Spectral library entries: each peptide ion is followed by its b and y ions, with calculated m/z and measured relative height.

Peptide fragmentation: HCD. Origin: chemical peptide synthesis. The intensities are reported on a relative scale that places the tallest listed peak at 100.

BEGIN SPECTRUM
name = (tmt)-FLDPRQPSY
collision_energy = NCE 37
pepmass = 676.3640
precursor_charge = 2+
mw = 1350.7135
       m/e     height Annotation
   269.113          3        y2+
   366.166          4        y3+
   377.239         10        b1+
   429.755          1       b5++
   490.323          8        b2+
   494.225          1        y4+
   605.350         86        b3+
   747.378        100        y6+
END SPECTRUM

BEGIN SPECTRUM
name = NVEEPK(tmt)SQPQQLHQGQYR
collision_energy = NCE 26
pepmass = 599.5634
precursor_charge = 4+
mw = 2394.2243
       m/e     height Annotation
   214.119         19        b2+
   343.161          8        b3+
   418.883          3     y10+++
   472.204          6        b4+
   523.262          3        y4+
   571.306          6       b8++
   627.821         56      y10++
   642.017         75     y14+++
   651.321          6        y5+
   685.031         25     y15+++
   728.045        100     y16+++
   735.366          6      y12++
   761.068          3     y17+++
   788.380          6        y6+
END SPECTRUM

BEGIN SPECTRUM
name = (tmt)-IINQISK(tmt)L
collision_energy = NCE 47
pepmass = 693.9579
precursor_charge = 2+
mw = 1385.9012
       m/e     height Annotation
   343.254        100        b1+
   456.338         26        b2+
   489.360         12        y2+
   570.381         24        b3+
   576.392         24        y3+
   689.476          7        y4+
   698.440         21        b4+
   811.524          4        b5+
   817.534          2        y5+
   898.556          2        b6+
   931.577          5        y6+
  1044.661          3        y7+
END SPECTRUM

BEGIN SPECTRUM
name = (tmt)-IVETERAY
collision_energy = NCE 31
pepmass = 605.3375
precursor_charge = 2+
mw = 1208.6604
       m/e     height Annotation
   182.081         28        y1+
   253.118         18        y2+
   343.254         48        b1+
   409.219         31        y3+
   442.323         28        b2+
   479.282        100       b6++
   514.801         30       b7++
   538.262          5        y4+
   571.365         56        b3+
   639.310         42        y5+
   672.413         34        b4+
   768.352         25        y6+
   801.456         47        b5+
   867.421         95        y7+
  1028.594          3        b7+
END SPECTRUM

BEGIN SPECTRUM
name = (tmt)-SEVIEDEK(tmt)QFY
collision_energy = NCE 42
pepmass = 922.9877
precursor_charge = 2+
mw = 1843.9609
       m/e     height Annotation
   182.081          3        y1+
   317.202         24        b1+
   446.245        100        b2+
   545.313         65        b3+
   658.397         24        b4+
   694.887          7       b8++
   758.917          3       b9++
   787.440         18        b5+
   814.466          9        y4+
   902.467         42        b6+
   943.509         11        y5+
  1031.509         13        b7+
  1058.536          3        y6+
  1187.578          3        y7+
  1300.662          2        y8+
  1399.731          1        y9+
END SPECTRUM

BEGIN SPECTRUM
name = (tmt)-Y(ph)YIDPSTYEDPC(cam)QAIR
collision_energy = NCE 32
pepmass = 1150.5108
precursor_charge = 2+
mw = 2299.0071
       m/e     height Annotation
   175.119          9        y1+
   288.203          1        y2+
   359.240          2        y3+
   473.200         12        b1+
   487.299          2        y4+
   636.263         10        b2+
   744.382        100        y6+
   749.347         12        b3+
   859.409          4        y7+
   864.374         90        b4+
   988.452          2        y8+
  1048.459          1        b6+
  1151.515          4        y9+
  1252.563          1       y10+
  1339.595          1       y11+
  1436.647         41       y12+
  1441.613          2        b9+
  1551.674          4       y13+
  1556.640         18       b10+
  1664.758          1       y14+
  1827.822          2       y15+
END SPECTRUM

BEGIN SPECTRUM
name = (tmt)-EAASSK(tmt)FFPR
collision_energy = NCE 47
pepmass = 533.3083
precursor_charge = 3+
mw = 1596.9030
       m/e     height Annotation
   175.119         87        y1+
   272.172         56        y2+
   359.213         80        b1+
   419.240         21        y3+
   430.250         75        b2+
   501.287         48        b3+
   505.803          5       y6++
   516.808        100       b6++
   549.319          8       y7++
   566.309         15        y4+
   584.837          4       y8++
   588.319         29        b4+
   590.342         25       b7++
   620.356         16       y9++
   663.877          4       b8++
   675.351         17        b5+
  1010.598          3        y6+
  1168.668          2        y8+
  1239.705          3        y9+
END SPECTRUM

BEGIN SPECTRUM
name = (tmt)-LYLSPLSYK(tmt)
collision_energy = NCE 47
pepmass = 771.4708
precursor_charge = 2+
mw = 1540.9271
       m/e     height Annotation
   343.254        100        b1+
   376.276         34        y1+
   506.318         76        b2+
   539.339         18        y2+
   619.402         24        b3+
   626.371         23        y3+
   706.434         16        b4+
   739.455          5        y4+
   836.508         14        y5+
   916.570          2        b6+
   923.540          4        y6+
END SPECTRUM

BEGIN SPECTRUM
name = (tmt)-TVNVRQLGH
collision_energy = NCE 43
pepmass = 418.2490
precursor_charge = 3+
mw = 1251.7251
       m/e     height Annotation
   156.077        100        y1+
   213.098          6        y2+
   331.218         10        b1+
   400.253         10       b5++
   430.286          7        b2+
   464.282          2       b6++
   544.329         14        b3+
   610.342          2        y5+
   643.398          6        b4+
   823.453          2        y7+
   922.522          2        y8+
END SPECTRUM

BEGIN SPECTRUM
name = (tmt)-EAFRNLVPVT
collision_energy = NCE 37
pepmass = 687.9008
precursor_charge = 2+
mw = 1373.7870
       m/e     height Annotation
   316.187          4        y3+
   359.213        100        b1+
   424.235          4       b5++
   430.250         64        b2+
   480.777          4       b6++
   530.311          9       b7++
   577.318         49        b3+
   578.837          7       b8++
   628.372          4       b9++
   798.483         37        y7+
   945.552         46        y8+
   960.546          4        b6+
  1016.589         89        y9+
  1059.615          6        b7+
END SPECTRUM

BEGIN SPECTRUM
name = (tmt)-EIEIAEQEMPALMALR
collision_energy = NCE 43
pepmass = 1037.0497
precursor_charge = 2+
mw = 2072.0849
       m/e     height Annotation
   175.119         41        y1+
   288.203          6        y2+
   359.213        100        b1+
   472.297         37        b2+
   490.281          7        y4+
   601.339         89        b3+
   603.365          5        y5+
   714.424         34        b4+
   771.455         14        y7+
   785.461         29        b5+
   902.495         16        y8+
   914.503         17        b6+
  1031.538          4        y9+
  1042.562          8        b7+
  1159.596          8       y10+
  1171.604         11        b8+
  1288.639          4       y11+
  1302.645          4        b9+
  1359.676         10       y12+
  1472.760          5       y13+
  1601.803          2       y14+
  1714.859          2       b13+
END SPECTRUM

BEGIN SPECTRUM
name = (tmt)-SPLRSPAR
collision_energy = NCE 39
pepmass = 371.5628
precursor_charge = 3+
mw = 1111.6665
       m/e     height Annotation
   172.108          9       y3++
   175.119         97        y1+
   246.156         10        y2+
   317.202        100        b1+
   342.224         38       b4++
   343.209         35        y3+
   350.217          7       y6++
   385.740         15       b5++
   398.743         20       y7++
   430.241         48        y4+
   469.785         17       b7++
   527.339         17        b3+
END SPECTRUM